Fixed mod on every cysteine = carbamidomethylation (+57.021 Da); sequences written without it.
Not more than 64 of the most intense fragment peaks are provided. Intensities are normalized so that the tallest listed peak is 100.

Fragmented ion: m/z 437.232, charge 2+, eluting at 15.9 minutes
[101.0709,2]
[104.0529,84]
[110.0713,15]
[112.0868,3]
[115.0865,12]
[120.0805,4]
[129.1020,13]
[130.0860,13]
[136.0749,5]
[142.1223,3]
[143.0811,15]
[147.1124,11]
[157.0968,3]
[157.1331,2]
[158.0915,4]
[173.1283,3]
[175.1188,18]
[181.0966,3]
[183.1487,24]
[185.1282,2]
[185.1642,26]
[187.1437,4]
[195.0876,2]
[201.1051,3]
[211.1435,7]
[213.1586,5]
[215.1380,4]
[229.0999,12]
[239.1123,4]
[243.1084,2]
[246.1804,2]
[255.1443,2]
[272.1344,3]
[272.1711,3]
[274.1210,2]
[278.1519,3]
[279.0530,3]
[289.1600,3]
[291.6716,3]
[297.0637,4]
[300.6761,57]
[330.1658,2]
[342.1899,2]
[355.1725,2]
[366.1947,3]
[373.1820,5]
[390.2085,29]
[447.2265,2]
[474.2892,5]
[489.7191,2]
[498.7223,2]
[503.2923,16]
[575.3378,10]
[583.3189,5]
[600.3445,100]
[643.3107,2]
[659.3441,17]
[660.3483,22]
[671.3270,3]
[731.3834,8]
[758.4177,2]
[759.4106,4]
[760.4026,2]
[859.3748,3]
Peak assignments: 175.1188 -> y1, 289.1600 -> y2, 390.2085 -> y3, 503.2923 -> y4, 600.3445 -> y5, 300.6761 -> y5++, 731.3834 -> y6, 366.1947 -> y6++, 143.0811 -> b2, 274.1210 -> b3, 158.0915 -> y1-NH3, 272.1344 -> y2-NH3, 373.1820 -> y3-NH3, 583.3189 -> y5-NH3, 291.6716 -> y5-H2O++, 115.0865 -> a2, 183.1487 -> int PI-CO, 187.1437 -> int IT-CO, 201.1051 -> int MP-CO, 211.1435 -> int PI, 215.1380 -> int IT, 229.0999 -> int MP, 104.0529 -> imm(M), 112.0868 -> imm(R-NH3)
Proposed sequence: AAMPITNR, secure
Monoisotopic mass: 872.4538 Da
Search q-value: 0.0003
Precursor neutral mass: 872.449 Da
Order not shown by the fragments: none

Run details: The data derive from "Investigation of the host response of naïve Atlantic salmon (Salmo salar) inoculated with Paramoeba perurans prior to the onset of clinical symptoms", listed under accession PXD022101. The sample was sourced from Salmo salar. Naive Atlantic salmon were challenged with the amoeba Paramoeba perurans, the cause of amoebic gill disease, and gill and serum were sampled from unchallenged controls and at 2, 3, 4, 7, 9, 11 and 14 days post-inoculation (four fish per timepoint). Label-free proteomics compared each timepoint with naive controls to characterise the early host immune response. This deposit holds serum runs only. Serum diluted in Tris/SDS buffer, reduced with DTT, FASP clean-up, iodoacetamide alkylation, trypsin digestion, C18 StageTip desalting; 60 min C18 nanoLC gradient, Q Exactive data-dependent top-12 HCD, label-free. Sample conditions: material: blood serum. Digestion enzyme: trypsin. Measured on Q Exactive (HCD).